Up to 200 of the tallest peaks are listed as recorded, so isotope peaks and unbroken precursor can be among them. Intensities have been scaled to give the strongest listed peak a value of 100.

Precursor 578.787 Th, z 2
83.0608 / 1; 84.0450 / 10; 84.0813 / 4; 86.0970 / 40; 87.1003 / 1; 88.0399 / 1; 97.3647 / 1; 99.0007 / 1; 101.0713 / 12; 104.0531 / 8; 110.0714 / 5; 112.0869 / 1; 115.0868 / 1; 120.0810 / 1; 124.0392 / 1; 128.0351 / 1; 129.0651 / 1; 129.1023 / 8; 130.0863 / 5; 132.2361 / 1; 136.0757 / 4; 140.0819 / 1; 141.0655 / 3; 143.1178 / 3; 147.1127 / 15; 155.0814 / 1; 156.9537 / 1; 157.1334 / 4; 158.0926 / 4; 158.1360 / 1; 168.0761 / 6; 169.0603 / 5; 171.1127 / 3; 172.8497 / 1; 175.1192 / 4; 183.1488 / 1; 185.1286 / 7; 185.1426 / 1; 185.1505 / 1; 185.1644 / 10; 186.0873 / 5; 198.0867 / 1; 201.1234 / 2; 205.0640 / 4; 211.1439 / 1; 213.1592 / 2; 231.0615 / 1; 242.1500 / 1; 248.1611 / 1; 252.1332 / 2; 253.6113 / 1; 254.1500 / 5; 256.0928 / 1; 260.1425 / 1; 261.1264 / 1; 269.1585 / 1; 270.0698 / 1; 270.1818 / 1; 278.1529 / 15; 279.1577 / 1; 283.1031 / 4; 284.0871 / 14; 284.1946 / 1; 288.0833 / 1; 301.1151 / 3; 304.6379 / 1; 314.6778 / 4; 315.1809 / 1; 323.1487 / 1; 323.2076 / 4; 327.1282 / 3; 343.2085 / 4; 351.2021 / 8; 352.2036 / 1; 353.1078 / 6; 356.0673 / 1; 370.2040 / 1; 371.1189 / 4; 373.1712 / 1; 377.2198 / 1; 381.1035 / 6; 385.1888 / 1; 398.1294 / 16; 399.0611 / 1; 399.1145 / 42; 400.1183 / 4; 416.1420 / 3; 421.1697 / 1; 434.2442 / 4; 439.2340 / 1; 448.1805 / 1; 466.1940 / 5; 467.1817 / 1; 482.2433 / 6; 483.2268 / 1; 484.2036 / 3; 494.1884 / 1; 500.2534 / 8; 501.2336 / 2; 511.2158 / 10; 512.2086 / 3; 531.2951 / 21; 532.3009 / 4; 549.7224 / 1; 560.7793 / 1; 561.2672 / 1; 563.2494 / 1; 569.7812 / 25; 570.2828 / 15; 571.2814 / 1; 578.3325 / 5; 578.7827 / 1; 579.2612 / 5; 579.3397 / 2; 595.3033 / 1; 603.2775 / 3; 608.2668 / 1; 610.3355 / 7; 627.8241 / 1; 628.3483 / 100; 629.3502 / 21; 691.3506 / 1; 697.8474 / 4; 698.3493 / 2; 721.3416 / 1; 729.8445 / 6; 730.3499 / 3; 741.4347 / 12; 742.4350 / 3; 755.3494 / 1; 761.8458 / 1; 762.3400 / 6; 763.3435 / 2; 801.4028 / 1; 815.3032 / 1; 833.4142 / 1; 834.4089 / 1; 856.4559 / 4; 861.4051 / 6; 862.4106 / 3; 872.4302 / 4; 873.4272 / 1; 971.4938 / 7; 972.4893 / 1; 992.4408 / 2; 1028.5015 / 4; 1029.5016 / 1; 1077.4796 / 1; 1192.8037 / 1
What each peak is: 84.0450 (Q-NH3 immonium); 84.0813 (K-NH3 immonium); 86.0970 (L/I immonium); 87.1003 (L/I immonium isotope); 88.0399 (D immonium); 101.0713 (a1+); 104.0531 (M immonium); 129.1023 (y1-H2O+); 130.0863 (y1-NH3+); 147.1127 (y1+); 155.0814 (internal PG); 158.0926 (a2+); 168.0761 (b2-H2O+); 169.0603 (b2-NH3+); 183.1488 (internal LP-CO); 186.0873 (b2+); 211.1439 (internal LP); 231.0615 (internal DD); 252.1332 (internal PPG); 254.1500 (internal PGV); 260.1425 (y2-H2O+); 261.1264 (y2-NH3+); 278.1529 (y2+); 279.1577 (y2+ isotope); 283.1031 (b3-H2O+); 284.0871 (b3-NH3+); 288.0833 (internal GDD); 301.1151 (b3+); 314.6778 (y6++); 315.1809 (y6++ isotope); 351.2021 (internal PPGV); 352.2036 (internal PPGV isotope); 377.2198 (y3+); 385.1888 (internal PGVM); 398.1294 (b4-H2O+); 399.1145 (b4-NH3+); 400.1183 (b4-NH3+ isotope); 416.1420 (b4+); 434.2442 (y4+); 482.2433 (internal PPGVM); 511.2158 (b5-H2O+); 531.2951 (y5+); 532.3009 (y5+ isotope); 569.7812 (parent-H2O++); 570.2828 (parent-H2O++ isotope); 578.7827 (parent++); 608.2668 (b6-H2O+); 628.3483 (y6+); 629.3502 (y6+ isotope); 741.4347 (y7+); 742.4350 (y7+ isotope); 762.3400 (b8-H2O+); 763.3435 (b8-H2O+ isotope); 856.4559 (y8+); 861.4051 (b9-H2O+); 862.4106 (b9-H2O+ isotope); 971.4938 (y9+); 972.4893 (y9+ isotope); 992.4408 (b10-H2O+); 1028.5015 (y10+); 1029.5016 (y10+ isotope)
Plausible peptides:
#1 QGDDLPPGVMK, firm
PTMs: none; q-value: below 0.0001; Species: Paracoccus denitrificans; Observed mass: 1155.559 Da; Residues the ladder does not order: none

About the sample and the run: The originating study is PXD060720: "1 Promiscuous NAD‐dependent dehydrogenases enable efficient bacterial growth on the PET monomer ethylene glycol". Species: Paracoccus denitrificans SD1. Sample details: material: cells. The digestion used trypsin. Spectra were acquired by HCD fragmentation; the instrument was Orbitrap Exploris 480.